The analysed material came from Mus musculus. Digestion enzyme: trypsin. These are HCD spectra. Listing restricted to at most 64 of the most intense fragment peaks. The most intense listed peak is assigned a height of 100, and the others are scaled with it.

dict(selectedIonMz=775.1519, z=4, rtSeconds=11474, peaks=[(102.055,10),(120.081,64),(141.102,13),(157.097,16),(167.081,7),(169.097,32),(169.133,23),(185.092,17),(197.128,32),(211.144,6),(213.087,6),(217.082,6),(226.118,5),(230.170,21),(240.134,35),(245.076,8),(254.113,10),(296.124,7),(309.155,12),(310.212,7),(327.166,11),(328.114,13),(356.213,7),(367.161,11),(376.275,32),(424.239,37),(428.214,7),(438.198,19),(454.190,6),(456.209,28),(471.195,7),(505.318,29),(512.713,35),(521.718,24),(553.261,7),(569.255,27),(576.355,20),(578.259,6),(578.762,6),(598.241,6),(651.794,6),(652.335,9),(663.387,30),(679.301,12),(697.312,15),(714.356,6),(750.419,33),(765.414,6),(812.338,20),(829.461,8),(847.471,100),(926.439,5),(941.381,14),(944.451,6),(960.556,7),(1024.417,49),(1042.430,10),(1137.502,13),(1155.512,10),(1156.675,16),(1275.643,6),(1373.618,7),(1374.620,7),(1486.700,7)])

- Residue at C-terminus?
  Lysine, K.

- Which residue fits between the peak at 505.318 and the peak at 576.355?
  They sit 71.037 apart, and that matches alanine (A) (residue mass 71.037).

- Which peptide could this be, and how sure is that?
  (tmt)-GS(ph)GSVDETLFALPAASEPVIPSSAEK(tmt)
Assignment confidence: 0.98

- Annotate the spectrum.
  102.055: Imm-E, 120.081: Imm-F, 141.102: internal-PA-CO, 157.097: internal-PS-CO, 167.081: internal-PS-H2O, 169.097: internal-PA, 169.133: internal-PV-CO, 185.092: internal-PS, 197.128: internal-PV, 211.144: internal-LP, 217.082: internal-SE, 230.170: intact tag, 240.134: internal-PAA, 245.076: internal-DE, 310.212: internal-PVI, 327.166: internal-PAAS, 356.213: b2-H3PO4, 376.275: y1, 424.239: y6++, 454.190: b2, 456.209: internal-PAASE, 505.318: y2, 553.261: internal-PAASEP, 576.355: y3, 598.241: b4, 663.387: y4, 679.301: b5-H2O, 697.312: b5, 714.356: b6-H3PO4, 750.419: y5, 812.338: b6, 829.461: y6-H2O, 847.471: y6, 941.381: b7, 944.451: b8-H3PO4, 960.556: y7, 1024.417: b8-H2O, 1042.430: b8, 1137.502: b9-H2O, 1155.512: b9, 1156.675: y9, 1275.643: b11-H3PO4, 1373.618: b11, 1374.620: b11 isotope, 1486.700: b12